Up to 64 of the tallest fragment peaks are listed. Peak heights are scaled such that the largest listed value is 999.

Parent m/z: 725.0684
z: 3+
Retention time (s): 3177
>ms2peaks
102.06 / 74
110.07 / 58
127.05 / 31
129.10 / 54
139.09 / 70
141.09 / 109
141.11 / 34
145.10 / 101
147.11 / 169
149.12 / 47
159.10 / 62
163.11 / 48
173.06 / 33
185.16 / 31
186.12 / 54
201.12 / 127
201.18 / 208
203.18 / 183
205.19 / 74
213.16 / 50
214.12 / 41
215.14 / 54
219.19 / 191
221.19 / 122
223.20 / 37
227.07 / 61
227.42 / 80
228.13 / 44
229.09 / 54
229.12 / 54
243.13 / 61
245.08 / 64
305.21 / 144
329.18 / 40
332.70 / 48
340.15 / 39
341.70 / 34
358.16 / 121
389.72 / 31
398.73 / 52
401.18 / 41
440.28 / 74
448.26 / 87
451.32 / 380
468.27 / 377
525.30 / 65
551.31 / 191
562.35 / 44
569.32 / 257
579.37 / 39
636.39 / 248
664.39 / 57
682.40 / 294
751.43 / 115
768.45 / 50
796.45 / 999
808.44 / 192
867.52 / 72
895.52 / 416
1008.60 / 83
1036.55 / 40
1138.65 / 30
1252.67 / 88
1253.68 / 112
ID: (itraq8)-YTLNVLEDLGDGQK(itraq8) (confidence 99%)
Mass error: -2.5 ppm; Matched intensity: 68%; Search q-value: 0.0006; Protein's organism: Capra hircus
Peaks accounted for: E immonium 102.06 | internal GD 173.06 | internal VL-CO 185.16 | internal NV-CO 186.12 | internal VL 213.16 | internal NV 214.12 | internal ED-H2O 227.07 | internal LN 228.13 | internal LE 243.13 | internal ED 245.08 | tag ion 305.21 | internal TLN 329.18 | internal LED-H2O 340.15 | internal LED 358.16 | a1 440.28 | y1 451.32 | b1 468.27 | b2-H2O 551.31 | y2-NH3 562.35 | b2 569.32 | y2 579.37 | y3 636.39 | b3-H2O 664.39 | b3 682.40 | y4 751.43 | a4 768.45 | b4 796.45 | y5 808.44 | a5 867.52 | b5 895.52 | b6 1008.60 | y7 1036.55 | b8 1252.67 | b8 iso1 1253.68

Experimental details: The sample analysed here came from Capra hircus. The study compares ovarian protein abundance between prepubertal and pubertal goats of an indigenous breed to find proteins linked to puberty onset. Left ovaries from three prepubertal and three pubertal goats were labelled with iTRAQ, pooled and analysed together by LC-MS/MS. Conditions of this sample: strain: Anhui white goat; material: ovary; itraq mix: prepubertal and pubertal ovaries. Proteins were subjected to digestion with trypsin. The spectra were recorded on Q Exactive HF.